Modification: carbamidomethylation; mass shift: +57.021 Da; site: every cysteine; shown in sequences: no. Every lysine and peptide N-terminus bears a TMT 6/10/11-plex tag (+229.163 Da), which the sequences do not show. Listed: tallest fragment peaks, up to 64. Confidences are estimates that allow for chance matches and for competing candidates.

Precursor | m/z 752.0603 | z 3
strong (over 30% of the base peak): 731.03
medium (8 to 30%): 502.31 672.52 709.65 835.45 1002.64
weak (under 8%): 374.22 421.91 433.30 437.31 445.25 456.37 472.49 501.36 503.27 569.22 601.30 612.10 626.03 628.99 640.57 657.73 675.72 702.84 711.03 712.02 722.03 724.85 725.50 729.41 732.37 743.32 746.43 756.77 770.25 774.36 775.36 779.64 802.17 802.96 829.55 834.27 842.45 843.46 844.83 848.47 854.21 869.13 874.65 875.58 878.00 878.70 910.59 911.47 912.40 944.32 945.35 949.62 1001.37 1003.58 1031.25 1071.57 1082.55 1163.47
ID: GIVFQHPEIVAHM[Oxidation]DLM[Oxidation]R, probability 95%
Modified residues: oxidation on M13 and oxidation on M16; Mass error: -0.5 ppm; Intensity explained: 15%; Organism: Homo sapiens; Observed mass: 2253.159 Da; Order taken from the database: G1-Q5, P7-I9, V10-A11, H12-D14, L15-R17
Peak identities: 502.31 = y8++, 626.03 = b9++, 672.52 = y11++, 711.03 = b11++, 774.36 = b5+, 910.59 = b14++, 911.47 = b6+, 912.40 = b6+ iso1

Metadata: Species sampled: Homo sapiens. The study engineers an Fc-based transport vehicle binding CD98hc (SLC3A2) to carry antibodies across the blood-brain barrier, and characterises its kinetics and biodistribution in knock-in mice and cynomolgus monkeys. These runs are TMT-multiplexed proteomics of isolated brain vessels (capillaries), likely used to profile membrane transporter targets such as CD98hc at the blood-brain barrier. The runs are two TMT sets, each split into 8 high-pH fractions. Protein digestion was performed with trypsin. Measured on Orbitrap Fusion (CID). Fragments were measured at unit resolution, so match them within 0.5 m/z.